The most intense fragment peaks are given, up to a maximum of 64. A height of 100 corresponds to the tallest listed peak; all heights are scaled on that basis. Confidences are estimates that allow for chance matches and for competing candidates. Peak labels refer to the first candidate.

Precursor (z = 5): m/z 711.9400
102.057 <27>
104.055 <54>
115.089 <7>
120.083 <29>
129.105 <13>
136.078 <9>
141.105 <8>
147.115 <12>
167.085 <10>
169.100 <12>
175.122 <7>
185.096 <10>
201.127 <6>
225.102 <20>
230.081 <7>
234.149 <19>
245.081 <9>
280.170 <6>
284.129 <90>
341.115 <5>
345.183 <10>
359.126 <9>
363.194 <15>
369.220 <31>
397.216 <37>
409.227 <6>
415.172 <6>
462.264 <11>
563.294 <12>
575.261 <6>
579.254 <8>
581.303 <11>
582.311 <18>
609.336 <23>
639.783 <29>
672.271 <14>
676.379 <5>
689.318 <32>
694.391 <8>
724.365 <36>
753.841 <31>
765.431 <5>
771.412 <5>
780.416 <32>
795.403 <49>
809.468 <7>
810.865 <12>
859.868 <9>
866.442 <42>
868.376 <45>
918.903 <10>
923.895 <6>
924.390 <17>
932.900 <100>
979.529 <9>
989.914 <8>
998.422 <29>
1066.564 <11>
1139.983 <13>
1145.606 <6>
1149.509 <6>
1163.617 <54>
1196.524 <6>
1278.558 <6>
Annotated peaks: 147.115 y1 | 234.149 y2 | 363.194 y3 | 462.264 y4 | 609.336 y5 | 724.365 y6 | 795.403 y7 | 866.442 y8 | 979.529 y9 | 1066.564 y10 | 1163.617 y11 | 582.311 y11(2+) | 780.416 y15(2+) | 129.105 y1-18 | 345.183 y3-18 | 1145.606 y11-18 | 771.412 y15-18(2+) | 284.129 int PAD | 369.220 int PSLA | 397.216 int PADL | 415.172 int MPAD | 581.303 int PADLPS | 102.057 E immonium | 104.055 M immonium | 120.083 F immonium
Assignment: PLLEKSHC(cam)IAEVEN(deam)DEMPADLPSLAADFVESK
Conf.: 50%
Not ruled out: PLLEKSHC(cam)IAEVENDEMPADLPSLAADFVESK picked at isotope +1, probability 40%
Measured neutral mass: 3554.664 Da

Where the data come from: This one is from Homo sapiens. The sample: material: blood plasma; clinical group: obesity; extract: undepleted plasma digest. Digestion: trypsin. For these spectra the fragmentation method was HCD.